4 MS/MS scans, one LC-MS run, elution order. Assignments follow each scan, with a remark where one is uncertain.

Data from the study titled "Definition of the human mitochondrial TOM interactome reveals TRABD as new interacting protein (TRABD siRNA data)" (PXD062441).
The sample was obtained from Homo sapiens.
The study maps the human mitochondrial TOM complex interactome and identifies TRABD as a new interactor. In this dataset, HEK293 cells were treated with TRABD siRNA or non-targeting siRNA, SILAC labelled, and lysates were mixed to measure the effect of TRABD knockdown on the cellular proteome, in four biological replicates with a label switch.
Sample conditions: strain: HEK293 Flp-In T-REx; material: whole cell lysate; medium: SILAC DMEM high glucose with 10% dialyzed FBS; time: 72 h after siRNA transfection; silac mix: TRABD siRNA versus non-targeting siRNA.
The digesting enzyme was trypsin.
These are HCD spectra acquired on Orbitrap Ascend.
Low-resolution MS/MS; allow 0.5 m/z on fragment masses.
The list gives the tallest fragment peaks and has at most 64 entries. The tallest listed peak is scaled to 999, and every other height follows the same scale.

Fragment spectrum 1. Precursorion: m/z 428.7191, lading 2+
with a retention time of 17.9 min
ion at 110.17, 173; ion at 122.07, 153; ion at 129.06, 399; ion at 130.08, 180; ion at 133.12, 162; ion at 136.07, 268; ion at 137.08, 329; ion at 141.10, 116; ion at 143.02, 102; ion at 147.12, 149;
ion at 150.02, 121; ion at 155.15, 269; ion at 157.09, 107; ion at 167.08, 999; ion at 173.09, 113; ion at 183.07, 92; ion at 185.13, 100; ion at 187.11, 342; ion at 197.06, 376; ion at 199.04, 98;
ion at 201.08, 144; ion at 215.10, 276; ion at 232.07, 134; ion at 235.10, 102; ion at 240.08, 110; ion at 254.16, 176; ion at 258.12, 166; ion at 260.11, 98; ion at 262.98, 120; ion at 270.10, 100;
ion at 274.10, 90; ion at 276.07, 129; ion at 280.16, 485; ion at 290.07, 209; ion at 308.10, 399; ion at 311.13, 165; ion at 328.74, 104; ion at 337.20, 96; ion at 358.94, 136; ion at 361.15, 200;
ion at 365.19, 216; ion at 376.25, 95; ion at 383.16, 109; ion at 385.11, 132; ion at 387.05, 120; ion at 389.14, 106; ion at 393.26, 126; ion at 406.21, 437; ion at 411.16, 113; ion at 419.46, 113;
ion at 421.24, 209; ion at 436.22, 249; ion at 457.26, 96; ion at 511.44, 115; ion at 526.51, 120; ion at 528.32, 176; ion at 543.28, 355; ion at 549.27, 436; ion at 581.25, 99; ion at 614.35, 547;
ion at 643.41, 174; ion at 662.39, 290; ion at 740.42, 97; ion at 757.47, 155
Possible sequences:
#1 ELAC(+57.02)EVK(+8.01), 99%
Monoisotopic mass: 855.4252 Da | Precursor error: -1.8 ppm | Explained intensity: 19% | Taxon: Homo sapiens | Neutral mass: 855.424 Da | Order not fixed by the main ion series: E1-L2
Peak labels:
ion at 110.17, 173 [?]; ion at 122.07, 153 [?]; ion at 129.06, 399 [?]; ion at 130.08, 180 [?]; ion at 133.12, 162 [?]; ion at 136.07, 268 [?]; ion at 137.08, 329 [y1-18]; ion at 141.10, 116 [?]; ion at 143.02, 102 [?]; ion at 147.12, 149 [?];
ion at 150.02, 121 [?]; ion at 155.15, 269 [y1]; ion at 157.09, 107 [?]; ion at 167.08, 999 [?]; ion at 173.09, 113 [?]; ion at 183.07, 92 [?]; ion at 185.13, 100 [?]; ion at 187.11, 342 [?]; ion at 197.06, 376 [?]; ion at 199.04, 98 [?];
ion at 201.08, 144 [?]; ion at 215.10, 276 [a2]; ion at 232.07, 134 [?]; ion at 235.10, 102 [?]; ion at 240.08, 110 [?]; ion at 254.16, 176 [y2]; ion at 258.12, 166 [?]; ion at 260.11, 98 [?]; ion at 262.98, 120 [?]; ion at 270.10, 100 [?];
ion at 274.10, 90 [?]; ion at 276.07, 129 [?]; ion at 280.16, 485 [?]; ion at 290.07, 209 [?]; ion at 308.10, 399 [y5^2]; ion at 311.13, 165 [?]; ion at 328.74, 104 [?]; ion at 337.20, 96 [?]; ion at 358.94, 136 [?]; ion at 361.15, 200 [?];
ion at 365.19, 216 [?]; ion at 376.25, 95 [?]; ion at 383.16, 109 [y3]; ion at 385.11, 132 [?]; ion at 387.05, 120 [?]; ion at 389.14, 106 [?]; ion at 393.26, 126 [?]; ion at 406.21, 437 [?]; ion at 411.16, 113 [?]; ion at 419.46, 113 [?];
ion at 421.24, 209 [?]; ion at 436.22, 249 [?]; ion at 457.26, 96 [?]; ion at 511.44, 115 [?]; ion at 526.51, 120 [?]; ion at 528.32, 176 [?]; ion at 543.28, 355 [y4]; ion at 549.27, 436 [?]; ion at 581.25, 99 [?]; ion at 614.35, 547 [y5];
ion at 643.41, 174 [?]; ion at 662.39, 290 [?]; ion at 740.42, 97 [?]; ion at 757.47, 155 [?]

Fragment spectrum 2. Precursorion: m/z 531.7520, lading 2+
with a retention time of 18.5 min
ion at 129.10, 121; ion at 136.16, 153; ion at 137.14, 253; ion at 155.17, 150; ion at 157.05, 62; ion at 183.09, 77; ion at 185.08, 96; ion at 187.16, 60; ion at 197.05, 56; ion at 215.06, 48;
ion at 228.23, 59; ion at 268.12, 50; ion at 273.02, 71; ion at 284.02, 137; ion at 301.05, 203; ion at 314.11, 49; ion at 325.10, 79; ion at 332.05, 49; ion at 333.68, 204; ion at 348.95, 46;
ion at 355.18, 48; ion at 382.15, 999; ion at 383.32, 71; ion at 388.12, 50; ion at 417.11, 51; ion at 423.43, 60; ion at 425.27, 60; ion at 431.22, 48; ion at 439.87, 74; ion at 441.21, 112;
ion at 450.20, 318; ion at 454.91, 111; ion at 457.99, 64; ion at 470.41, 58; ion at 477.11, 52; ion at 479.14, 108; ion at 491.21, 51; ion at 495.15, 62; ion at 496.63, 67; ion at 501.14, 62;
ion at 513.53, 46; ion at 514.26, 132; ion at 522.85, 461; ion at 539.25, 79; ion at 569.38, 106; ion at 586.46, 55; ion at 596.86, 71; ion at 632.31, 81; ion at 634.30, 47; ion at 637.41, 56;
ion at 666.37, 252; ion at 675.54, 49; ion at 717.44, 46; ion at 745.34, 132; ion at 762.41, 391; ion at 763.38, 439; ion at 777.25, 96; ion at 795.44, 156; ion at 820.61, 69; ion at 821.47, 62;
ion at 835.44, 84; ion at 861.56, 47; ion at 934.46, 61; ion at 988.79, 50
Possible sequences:
#1 YHSDEYIK(+8.01), 99%
Monoisotopic mass: 1061.4909 Da | Precursor error: -1.4 ppm | Explained intensity: 47% | Taxon: Homo sapiens | Neutral mass: 1061.489 Da | Order not fixed by the main ion series: D4-E5
Peak labels:
ion at 129.10, 121 [?]; ion at 136.16, 153 [?]; ion at 137.14, 253 [y1-18]; ion at 155.17, 150 [y1]; ion at 157.05, 62 [?]; ion at 183.09, 77 [?]; ion at 185.08, 96 [?]; ion at 187.16, 60 [?]; ion at 197.05, 56 [?]; ion at 215.06, 48 [?];
ion at 228.23, 59 [?]; ion at 268.12, 50 [y2]; ion at 273.02, 71 [?]; ion at 284.02, 137 [?]; ion at 301.05, 203 [b2]; ion at 314.11, 49 [?]; ion at 325.10, 79 [?]; ion at 332.05, 49 [?]; ion at 333.68, 204 [?]; ion at 348.95, 46 [?];
ion at 355.18, 48 [?]; ion at 382.15, 999 [y6^2]; ion at 383.32, 71 [?]; ion at 388.12, 50 [b3]; ion at 417.11, 51 [?]; ion at 423.43, 60 [?]; ion at 425.27, 60 [?]; ion at 431.22, 48 [y3]; ion at 439.87, 74 [?]; ion at 441.21, 112 [y7-18^2];
ion at 450.20, 318 [y7^2]; ion at 454.91, 111 [b7^2]; ion at 457.99, 64 [?]; ion at 470.41, 58 [?]; ion at 477.11, 52 [?]; ion at 479.14, 108 [?]; ion at 491.21, 51 [?]; ion at 495.15, 62 [?]; ion at 496.63, 67 [?]; ion at 501.14, 62 [?];
ion at 513.53, 46 [?]; ion at 514.26, 132 [?]; ion at 522.85, 461 [p-18^2]; ion at 539.25, 79 [?]; ion at 569.38, 106 [?]; ion at 586.46, 55 [?]; ion at 596.86, 71 [?]; ion at 632.31, 81 [b5]; ion at 634.30, 47 [?]; ion at 637.41, 56 [?];
ion at 666.37, 252 [?]; ion at 675.54, 49 [?]; ion at 717.44, 46 [?]; ion at 745.34, 132 [y6-17]; ion at 762.41, 391 [y6]; ion at 763.38, 439 [?]; ion at 777.25, 96 [b6-18]; ion at 795.44, 156 [b6]; ion at 820.61, 69 [?]; ion at 821.47, 62 [?];
ion at 835.44, 84 [?]; ion at 861.56, 47 [?]; ion at 934.46, 61 [?]; ion at 988.79, 50 [?]

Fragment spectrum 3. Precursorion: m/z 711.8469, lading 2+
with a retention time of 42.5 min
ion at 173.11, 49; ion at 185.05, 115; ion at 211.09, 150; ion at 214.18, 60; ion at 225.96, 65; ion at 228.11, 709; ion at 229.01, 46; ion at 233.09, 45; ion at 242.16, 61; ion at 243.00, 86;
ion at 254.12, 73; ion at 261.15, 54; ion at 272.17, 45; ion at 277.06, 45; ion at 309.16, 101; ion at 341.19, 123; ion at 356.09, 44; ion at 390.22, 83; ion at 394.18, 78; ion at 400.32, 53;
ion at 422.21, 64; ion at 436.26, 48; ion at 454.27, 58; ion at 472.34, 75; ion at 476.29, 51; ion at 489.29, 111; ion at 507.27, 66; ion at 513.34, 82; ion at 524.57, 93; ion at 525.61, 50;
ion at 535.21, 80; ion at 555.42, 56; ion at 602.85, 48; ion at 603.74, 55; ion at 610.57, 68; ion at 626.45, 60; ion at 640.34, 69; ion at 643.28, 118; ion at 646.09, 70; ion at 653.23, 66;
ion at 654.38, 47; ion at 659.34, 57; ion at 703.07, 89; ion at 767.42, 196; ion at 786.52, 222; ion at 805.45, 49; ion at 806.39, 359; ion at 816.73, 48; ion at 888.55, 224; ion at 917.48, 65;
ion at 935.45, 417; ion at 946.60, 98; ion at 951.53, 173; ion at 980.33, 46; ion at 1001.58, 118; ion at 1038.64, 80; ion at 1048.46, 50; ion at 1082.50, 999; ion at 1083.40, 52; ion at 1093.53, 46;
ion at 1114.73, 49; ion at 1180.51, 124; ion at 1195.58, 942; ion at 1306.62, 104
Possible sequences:
#1 VQIFEYNENTR(+10.01), 99%
Monoisotopic mass: 1421.6815 Da | Precursor error: -1.6 ppm | Explained intensity: 53% | Taxon: Homo sapiens | Neutral mass: 1421.679 Da | Order not fixed by the main ion series: V1-Q2, N7-E8, N9-T10
Peak labels:
ion at 173.11, 49 [?]; ion at 185.05, 115 [y1]; ion at 211.09, 150 [b2-17]; ion at 214.18, 60 [?]; ion at 225.96, 65 [?]; ion at 228.11, 709 [b2]; ion at 229.01, 46 [?]; ion at 233.09, 45 [?]; ion at 242.16, 61 [?]; ion at 243.00, 86 [?];
ion at 254.12, 73 [?]; ion at 261.15, 54 [?]; ion at 272.17, 45 [?]; ion at 277.06, 45 [?]; ion at 309.16, 101 [?]; ion at 341.19, 123 [b3]; ion at 356.09, 44 [?]; ion at 390.22, 83 [?]; ion at 394.18, 78 [?]; ion at 400.32, 53 [y3];
ion at 422.21, 64 [?]; ion at 436.26, 48 [?]; ion at 454.27, 58 [?]; ion at 472.34, 75 [?]; ion at 476.29, 51 [?]; ion at 489.29, 111 [?]; ion at 507.27, 66 [?]; ion at 513.34, 82 [?]; ion at 524.57, 93 [?]; ion at 525.61, 50 [?];
ion at 535.21, 80 [?]; ion at 555.42, 56 [?]; ion at 602.85, 48 [?]; ion at 603.74, 55 [?]; ion at 610.57, 68 [?]; ion at 626.45, 60 [?]; ion at 640.34, 69 [?]; ion at 643.28, 118 [y5]; ion at 646.09, 70 [?]; ion at 653.23, 66 [?];
ion at 654.38, 47 [?]; ion at 659.34, 57 [?]; ion at 703.07, 89 [p-18^2]; ion at 767.42, 196 [?]; ion at 786.52, 222 [?]; ion at 805.45, 49 [?]; ion at 806.39, 359 [y6]; ion at 816.73, 48 [?]; ion at 888.55, 224 [?]; ion at 917.48, 65 [y7-18];
ion at 935.45, 417 [y7]; ion at 946.60, 98 [?]; ion at 951.53, 173 [?]; ion at 980.33, 46 [?]; ion at 1001.58, 118 [?]; ion at 1038.64, 80 [?]; ion at 1048.46, 50 [?]; ion at 1082.50, 999 [y8]; ion at 1083.40, 52 [y8 M+1]; ion at 1093.53, 46 [?];
ion at 1114.73, 49 [?]; ion at 1180.51, 124 [?]; ion at 1195.58, 942 [y9]; ion at 1306.62, 104 [y10-17]

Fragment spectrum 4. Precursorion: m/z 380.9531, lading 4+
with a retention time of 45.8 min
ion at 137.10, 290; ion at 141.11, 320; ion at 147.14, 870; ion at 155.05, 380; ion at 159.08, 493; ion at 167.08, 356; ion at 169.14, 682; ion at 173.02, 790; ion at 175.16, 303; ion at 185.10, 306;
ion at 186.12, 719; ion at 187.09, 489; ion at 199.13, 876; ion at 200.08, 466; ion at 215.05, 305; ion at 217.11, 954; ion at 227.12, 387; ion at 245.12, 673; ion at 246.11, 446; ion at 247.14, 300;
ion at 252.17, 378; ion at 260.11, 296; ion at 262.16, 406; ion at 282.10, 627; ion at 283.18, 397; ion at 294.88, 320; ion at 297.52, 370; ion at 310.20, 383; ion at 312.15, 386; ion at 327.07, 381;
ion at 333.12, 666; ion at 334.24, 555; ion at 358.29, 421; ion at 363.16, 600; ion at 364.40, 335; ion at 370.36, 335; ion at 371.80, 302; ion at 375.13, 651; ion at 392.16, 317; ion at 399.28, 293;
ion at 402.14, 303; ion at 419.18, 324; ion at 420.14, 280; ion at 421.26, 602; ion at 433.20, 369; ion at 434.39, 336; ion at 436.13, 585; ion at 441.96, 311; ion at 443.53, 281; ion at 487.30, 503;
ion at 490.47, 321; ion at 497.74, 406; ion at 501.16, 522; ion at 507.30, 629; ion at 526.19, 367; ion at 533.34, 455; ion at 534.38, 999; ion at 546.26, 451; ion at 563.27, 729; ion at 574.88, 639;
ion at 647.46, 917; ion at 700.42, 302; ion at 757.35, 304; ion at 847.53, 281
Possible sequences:
#1 (+57.02)-MIKPFFHSLSEK, 35%
#2 MIKPFFH(+57.02)SLSEK, 20%
#3 M(+57.02)IKPFFHSLSEK, 10%
#4 MIKPFFHSLSE(+57.02)K, 5%
#5 none of these, 30%
The peaks do not settle the modification site.
Neutral mass: 1519.783 Da
Peak labels (top candidate):
ion at 137.10, 290 [?]; ion at 141.11, 320 [?]; ion at 147.14, 870 [y1]; ion at 155.05, 380 [?]; ion at 159.08, 493 [?]; ion at 167.08, 356 [?]; ion at 169.14, 682 [?]; ion at 173.02, 790 [?]; ion at 175.16, 303 [?]; ion at 185.10, 306 [?];
ion at 186.12, 719 [?]; ion at 187.09, 489 [?]; ion at 199.13, 876 [?]; ion at 200.08, 466 [?]; ion at 215.05, 305 [?]; ion at 217.11, 954 [?]; ion at 227.12, 387 [?]; ion at 245.12, 673 [?]; ion at 246.11, 446 [?]; ion at 247.14, 300 [?];
ion at 252.17, 378 [?]; ion at 260.11, 296 [?]; ion at 262.16, 406 [?]; ion at 282.10, 627 [?]; ion at 283.18, 397 [?]; ion at 294.88, 320 [?]; ion at 297.52, 370 [?]; ion at 310.20, 383 [?]; ion at 312.15, 386 [?]; ion at 327.07, 381 [?];
ion at 333.12, 666 [?]; ion at 334.24, 555 [?]; ion at 358.29, 421 [?]; ion at 363.16, 600 [y3]; ion at 364.40, 335 [?]; ion at 370.36, 335 [?]; ion at 371.80, 302 [?]; ion at 375.13, 651 [?]; ion at 392.16, 317 [?]; ion at 399.28, 293 [?];
ion at 402.14, 303 [a3]; ion at 419.18, 324 [?]; ion at 420.14, 280 [?]; ion at 421.26, 602 [?]; ion at 433.20, 369 [?]; ion at 434.39, 336 [?]; ion at 436.13, 585 [?]; ion at 441.96, 311 [?]; ion at 443.53, 281 [?]; ion at 487.30, 503 [?];
ion at 490.47, 321 [?]; ion at 497.74, 406 [y8^2]; ion at 501.16, 522 [?]; ion at 507.30, 629 [?]; ion at 526.19, 367 [?]; ion at 533.34, 455 [?]; ion at 534.38, 999 [?]; ion at 546.26, 451 [y9^2]; ion at 563.27, 729 [y5]; ion at 574.88, 639 [?];
ion at 647.46, 917 [?]; ion at 700.42, 302 [y6]; ion at 757.35, 304 [?]; ion at 847.53, 281 [y7]